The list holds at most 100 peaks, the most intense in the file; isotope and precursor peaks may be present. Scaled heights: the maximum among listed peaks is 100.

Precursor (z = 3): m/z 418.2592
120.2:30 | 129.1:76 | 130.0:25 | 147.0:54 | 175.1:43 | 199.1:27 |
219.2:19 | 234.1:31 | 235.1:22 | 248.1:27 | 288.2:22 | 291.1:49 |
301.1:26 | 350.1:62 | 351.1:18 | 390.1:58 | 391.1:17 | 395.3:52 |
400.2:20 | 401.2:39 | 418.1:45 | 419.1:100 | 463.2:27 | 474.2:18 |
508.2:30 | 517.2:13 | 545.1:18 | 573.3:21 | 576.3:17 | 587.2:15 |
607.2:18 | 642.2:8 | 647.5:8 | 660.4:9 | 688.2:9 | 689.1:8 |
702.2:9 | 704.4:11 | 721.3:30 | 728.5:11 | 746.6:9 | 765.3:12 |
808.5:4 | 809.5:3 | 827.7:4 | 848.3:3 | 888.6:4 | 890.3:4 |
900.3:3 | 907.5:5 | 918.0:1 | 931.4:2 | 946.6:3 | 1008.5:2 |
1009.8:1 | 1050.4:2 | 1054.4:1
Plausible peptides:
* LVHILTSVVGSK: 99%
Molecular formula: C57H101N15O16 | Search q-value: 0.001 | Neutral mass: 1251.756 Da | Residues whose order the peaks leave open: L1-H3, L5-V8
Fragment matches:
350.1  b3
390.1  y4
147.0  y1
291.1  y3
234.1  y2
463.2  b4
351.1  b3 isotope
391.1  y4 isotope
576.3  b5 or y6

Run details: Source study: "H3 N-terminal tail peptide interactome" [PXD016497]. The biological material was derived from Xenopus laevis. The study asks why the histone variant H3.3, and in particular its serine 31, is required for Xenopus gastrulation. Biotinylated H3.3 N-terminal tail peptides (wild type, S31A, phospho-mimic S31D) were used as baits in pull-downs from interphase or mitotic Xenopus egg extracts to identify proteins attracted or repelled by the S31 change. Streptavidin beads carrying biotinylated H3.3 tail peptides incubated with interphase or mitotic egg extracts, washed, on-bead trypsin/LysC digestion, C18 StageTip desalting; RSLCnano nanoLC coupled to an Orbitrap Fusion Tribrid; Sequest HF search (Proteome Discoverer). Conditions of this sample: material: egg extract; extract: biotinylated H3.3 N-terminal tail peptide pull-down, streptavidin beads. Protease: trypsin. Fragmented by HCD. Fragment tolerance: 0.5 m/z.